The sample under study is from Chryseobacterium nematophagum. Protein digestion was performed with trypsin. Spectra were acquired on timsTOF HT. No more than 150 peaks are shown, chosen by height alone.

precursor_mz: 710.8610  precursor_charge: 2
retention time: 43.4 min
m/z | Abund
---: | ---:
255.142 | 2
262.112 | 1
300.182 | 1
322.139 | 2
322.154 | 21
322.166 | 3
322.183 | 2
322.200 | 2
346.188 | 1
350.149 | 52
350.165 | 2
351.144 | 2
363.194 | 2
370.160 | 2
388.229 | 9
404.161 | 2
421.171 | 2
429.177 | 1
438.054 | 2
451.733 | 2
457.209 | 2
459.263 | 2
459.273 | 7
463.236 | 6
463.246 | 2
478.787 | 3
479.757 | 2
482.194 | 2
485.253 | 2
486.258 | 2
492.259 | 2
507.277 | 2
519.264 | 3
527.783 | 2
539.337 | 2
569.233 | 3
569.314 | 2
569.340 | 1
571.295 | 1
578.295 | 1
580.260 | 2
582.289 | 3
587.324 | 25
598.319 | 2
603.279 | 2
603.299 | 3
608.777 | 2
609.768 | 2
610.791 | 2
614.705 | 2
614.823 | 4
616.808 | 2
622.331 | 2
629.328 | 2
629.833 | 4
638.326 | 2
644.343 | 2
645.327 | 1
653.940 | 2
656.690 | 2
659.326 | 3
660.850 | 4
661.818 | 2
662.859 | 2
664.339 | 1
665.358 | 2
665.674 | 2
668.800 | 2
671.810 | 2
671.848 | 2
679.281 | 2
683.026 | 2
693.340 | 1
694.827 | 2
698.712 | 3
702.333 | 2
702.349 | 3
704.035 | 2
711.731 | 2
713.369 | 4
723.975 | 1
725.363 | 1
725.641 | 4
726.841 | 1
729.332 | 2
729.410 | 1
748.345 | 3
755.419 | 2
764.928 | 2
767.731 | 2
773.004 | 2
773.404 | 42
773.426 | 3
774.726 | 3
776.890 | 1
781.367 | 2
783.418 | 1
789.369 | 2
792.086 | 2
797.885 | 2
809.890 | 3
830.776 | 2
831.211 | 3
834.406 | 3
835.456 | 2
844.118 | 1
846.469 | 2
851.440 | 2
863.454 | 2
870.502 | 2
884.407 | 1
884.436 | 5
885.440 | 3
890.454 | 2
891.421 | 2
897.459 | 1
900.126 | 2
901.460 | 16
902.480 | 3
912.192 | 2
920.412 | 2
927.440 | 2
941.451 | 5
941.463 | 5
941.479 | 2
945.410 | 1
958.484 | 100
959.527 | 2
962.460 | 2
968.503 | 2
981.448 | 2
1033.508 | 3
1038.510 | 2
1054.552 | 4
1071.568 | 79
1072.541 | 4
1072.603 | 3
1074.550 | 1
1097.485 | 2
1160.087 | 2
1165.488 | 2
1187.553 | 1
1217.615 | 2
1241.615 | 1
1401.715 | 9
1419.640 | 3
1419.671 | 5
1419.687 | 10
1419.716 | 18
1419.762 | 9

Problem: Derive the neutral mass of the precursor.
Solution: By the relation M = (m/z − 1.00728) × 2, M is 1419.707 Da.

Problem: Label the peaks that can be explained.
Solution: 388.229 -> y3 +VNR | 459.263 -> y4 +A | 587.324 -> y5 +Q | 773.404 -> y6 +W | 901.460 -> y7 +Q | 958.484 -> y8 +G | 1071.568 -> y9 +I | 629.328 -> y10^2+ +W | 350.149 -> b2 +YW | 463.236 -> b3 +I | 834.406 -> b6 +GQW | 962.460 -> b7 +Q | 884.436 -> y7-17 | 941.463 -> y8-17 | 1054.552 -> y9-17 | 527.783 -> y9-17^2+ | 945.410 -> b7-17 | 322.154 -> a2 | 702.349 -> p-17^2+ | 485.253 -> internal WIGQ | 885.440 -> y7-17 M+1

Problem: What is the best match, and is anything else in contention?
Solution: YWIGQWQAVNR (prob. 0.99)

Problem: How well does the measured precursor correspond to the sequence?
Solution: Since the calculated m/z is 710.8597, the error works out to +1.9 ppm.

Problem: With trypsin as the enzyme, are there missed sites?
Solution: The peptide contains none.